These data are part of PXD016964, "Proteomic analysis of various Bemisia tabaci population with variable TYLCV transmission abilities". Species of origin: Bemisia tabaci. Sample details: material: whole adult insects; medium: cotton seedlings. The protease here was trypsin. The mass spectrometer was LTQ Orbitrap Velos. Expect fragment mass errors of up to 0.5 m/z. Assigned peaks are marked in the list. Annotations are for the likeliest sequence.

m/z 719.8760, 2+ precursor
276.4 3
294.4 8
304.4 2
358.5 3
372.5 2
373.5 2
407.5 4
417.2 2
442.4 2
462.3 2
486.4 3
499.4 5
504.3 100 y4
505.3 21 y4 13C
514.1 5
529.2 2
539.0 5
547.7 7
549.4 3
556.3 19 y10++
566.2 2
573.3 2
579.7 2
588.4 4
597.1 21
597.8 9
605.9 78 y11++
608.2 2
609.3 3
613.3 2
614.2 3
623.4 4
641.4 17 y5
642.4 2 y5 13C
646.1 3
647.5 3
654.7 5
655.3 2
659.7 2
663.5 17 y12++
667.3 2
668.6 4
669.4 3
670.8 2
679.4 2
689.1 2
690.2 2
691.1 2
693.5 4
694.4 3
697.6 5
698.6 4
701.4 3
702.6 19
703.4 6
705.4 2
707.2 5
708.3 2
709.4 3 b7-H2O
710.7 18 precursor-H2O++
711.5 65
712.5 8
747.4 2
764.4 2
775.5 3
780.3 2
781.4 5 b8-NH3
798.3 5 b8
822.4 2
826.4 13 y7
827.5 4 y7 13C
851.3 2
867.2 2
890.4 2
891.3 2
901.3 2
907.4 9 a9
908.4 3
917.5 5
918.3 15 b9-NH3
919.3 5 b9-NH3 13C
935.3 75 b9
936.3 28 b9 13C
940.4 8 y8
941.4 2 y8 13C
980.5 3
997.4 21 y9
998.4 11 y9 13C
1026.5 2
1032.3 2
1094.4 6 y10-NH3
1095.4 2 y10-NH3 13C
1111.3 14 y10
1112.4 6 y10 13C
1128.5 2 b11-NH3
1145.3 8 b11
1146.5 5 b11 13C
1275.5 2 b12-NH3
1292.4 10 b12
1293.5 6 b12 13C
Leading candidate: IDVNGNNAHPLFK
Confidence: firm
Modifications: none; Calculated mass: 1437.7365 Da; Mass error: +0.7 ppm; Cleavages seen: 10 of 12; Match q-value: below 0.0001; Protein's organism: Bemisia tabaci; Observed mass: 1437.737 Da; Order not fixed by the main ion series: N7-A8, P10-L11